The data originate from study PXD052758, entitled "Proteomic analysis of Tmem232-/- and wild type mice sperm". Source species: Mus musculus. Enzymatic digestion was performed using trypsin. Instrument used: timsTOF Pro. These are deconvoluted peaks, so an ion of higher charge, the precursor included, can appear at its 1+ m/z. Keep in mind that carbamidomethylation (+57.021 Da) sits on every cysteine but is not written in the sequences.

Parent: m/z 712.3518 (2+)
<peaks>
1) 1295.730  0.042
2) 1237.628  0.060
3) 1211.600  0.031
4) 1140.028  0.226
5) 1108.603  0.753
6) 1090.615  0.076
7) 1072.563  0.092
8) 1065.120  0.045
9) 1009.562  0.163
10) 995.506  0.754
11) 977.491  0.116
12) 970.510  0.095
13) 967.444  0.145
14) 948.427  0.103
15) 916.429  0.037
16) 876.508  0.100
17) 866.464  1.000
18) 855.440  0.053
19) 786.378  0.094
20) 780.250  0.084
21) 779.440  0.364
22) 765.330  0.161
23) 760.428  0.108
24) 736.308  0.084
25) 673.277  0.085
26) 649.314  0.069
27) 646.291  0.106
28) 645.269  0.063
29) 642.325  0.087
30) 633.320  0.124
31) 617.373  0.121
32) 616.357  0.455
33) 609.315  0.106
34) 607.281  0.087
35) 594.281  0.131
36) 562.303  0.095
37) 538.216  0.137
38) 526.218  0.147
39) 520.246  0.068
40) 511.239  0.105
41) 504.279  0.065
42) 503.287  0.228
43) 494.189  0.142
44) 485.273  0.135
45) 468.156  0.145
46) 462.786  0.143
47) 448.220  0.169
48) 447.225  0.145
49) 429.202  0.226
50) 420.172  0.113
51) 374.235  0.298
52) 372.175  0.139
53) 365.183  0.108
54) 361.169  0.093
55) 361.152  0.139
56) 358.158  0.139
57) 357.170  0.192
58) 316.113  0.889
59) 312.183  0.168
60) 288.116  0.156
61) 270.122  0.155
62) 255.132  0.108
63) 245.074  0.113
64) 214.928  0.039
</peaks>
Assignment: ADEIESYLENLK (99%)
Elemental formula: C62H98N14O24 | Theoretical neutral mass: 1422.6878 Da | Precursor mass error: +0.8 ppm | Explained intensity: 52% | Cleavages seen: 8 of 11 | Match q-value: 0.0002 | From protein: Transmembrane protein 87A (Tmem87a, Q8BXN9) | Species: Mus musculus | Observed mass: 1422.689 Da | Order not fixed by the main ion series: A1-D2, N10-K12
Labelled peaks: a3 288.12 | b3 316.11 | internal DEI 358.16 | internal EIE 372.18 | y3 374.24 | b4 429.20 | y4-H2O 485.27 | y4 503.29 | y5 616.36 | b6 645.27 | y6 779.44 | y7 866.46 | y8-H2O 977.49 | y8 995.51 | y9 1108.60 | y10 1237.63